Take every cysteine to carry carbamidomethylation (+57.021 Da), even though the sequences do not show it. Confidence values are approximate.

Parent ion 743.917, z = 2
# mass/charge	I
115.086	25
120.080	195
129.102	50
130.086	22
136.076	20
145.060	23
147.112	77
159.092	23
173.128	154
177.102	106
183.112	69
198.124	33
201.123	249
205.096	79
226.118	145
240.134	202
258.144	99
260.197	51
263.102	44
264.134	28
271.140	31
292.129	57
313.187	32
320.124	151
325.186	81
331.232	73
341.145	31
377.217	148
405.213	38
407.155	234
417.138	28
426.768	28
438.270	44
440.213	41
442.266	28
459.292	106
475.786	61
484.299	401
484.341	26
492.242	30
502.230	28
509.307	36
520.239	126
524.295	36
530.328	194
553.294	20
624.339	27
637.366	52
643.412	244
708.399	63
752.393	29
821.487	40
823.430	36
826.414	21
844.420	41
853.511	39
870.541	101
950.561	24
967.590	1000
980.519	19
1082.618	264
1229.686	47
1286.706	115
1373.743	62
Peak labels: 147.112 (y1), 260.197 (y2), 331.232 (y3), 459.292 (y4), 530.328 (y5), 643.412 (y6), 870.541 (y8), 967.590 (y9), 484.299 (y9(2+)), 1082.618 (y10), 1229.686 (y11), 1286.706 (y12), 1373.743 (y13), 201.123 (b2), 258.144 (b3), 405.213 (b4), 520.239 (b5), 844.420 (b8), 129.102 (y1-H2O), 130.086 (y1-NH3), 442.266 (y4-NH3), 853.511 (y8-NH3), 950.561 (y9-NH3), 475.786 (y9-NH3(2+)), 183.112 (b2-H2O), 240.134 (b3-H2O), 502.230 (b5-H2O), 826.414 (b8-H2O), 173.128 (a2), 377.217 (a4), 492.242 (a5), 145.060 (int SG), 177.102 (int GF-CO), 198.124 (int PQ-CO), 205.096 (int GF), 226.118 (int PQ), 263.102 (int FD), 271.140 (int AQA), 292.129 (int SGF), 313.187 (int LAQ), 320.124 (int GFD), 325.186 (int PQV), 341.145 (int DPQ), 407.155 (int SGFD), 438.270 (int PQVL), 440.213 (int DPQV), 509.307 (int PQVLA), 637.366 (int PQVLAQ), 120.080 (imm(F))
Putative peptide: LSGFDPQVLAQALK
Posterior probability: 99%
Alternatives: none close
Monoisotopic mass: 1485.8191 Da; Share of listed intensity explained: 93%; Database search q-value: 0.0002; Neutral mass: 1485.819 Da; Specificity: one end was not made by the enzyme; Residues the ladder does not order: Q7-V8

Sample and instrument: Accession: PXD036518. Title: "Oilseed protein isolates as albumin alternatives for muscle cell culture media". Proteolysis was carried out with trypsin. The fragmentation method was HCD, and the measurements were made on Orbitrap Exploris 480.